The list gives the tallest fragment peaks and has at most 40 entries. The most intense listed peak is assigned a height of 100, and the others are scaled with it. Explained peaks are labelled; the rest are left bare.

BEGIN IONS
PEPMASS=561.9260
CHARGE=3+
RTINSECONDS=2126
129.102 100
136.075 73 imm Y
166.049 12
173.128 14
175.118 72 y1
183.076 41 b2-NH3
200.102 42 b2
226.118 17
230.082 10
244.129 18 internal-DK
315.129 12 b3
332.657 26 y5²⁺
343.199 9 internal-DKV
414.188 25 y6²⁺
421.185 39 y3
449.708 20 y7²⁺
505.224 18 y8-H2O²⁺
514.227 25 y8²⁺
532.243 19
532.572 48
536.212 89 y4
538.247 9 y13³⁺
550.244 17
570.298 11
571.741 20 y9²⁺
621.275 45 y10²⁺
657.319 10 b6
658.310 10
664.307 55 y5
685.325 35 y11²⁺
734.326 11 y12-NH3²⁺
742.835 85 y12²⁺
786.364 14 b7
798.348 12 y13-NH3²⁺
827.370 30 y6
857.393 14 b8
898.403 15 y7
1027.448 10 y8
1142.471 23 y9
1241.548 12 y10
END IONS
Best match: AQDKVDEAYKDMDR (high)
Chemical formula: C69H110N20O27S
Mass error: -0.5 ppm
Backbone bonds with an ion: 12 of 13
Source protein: Alpha-1,4 glucan phosphorylase (AXG93_4145s1050, A0A176WM91)
Species: Marchantia polymorpha
Neutral mass: 1682.756 Da
Residues the ladder does not order: M12-D13

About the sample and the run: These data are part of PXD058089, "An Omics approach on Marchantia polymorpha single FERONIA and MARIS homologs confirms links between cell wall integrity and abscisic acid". The sample was sourced from Marchantia polymorpha. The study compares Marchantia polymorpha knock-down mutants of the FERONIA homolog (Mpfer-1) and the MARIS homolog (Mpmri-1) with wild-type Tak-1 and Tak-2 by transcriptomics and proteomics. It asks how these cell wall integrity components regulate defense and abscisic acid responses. The digest was prepared with trypsin. Measured on Q Exactive Plus (HCD).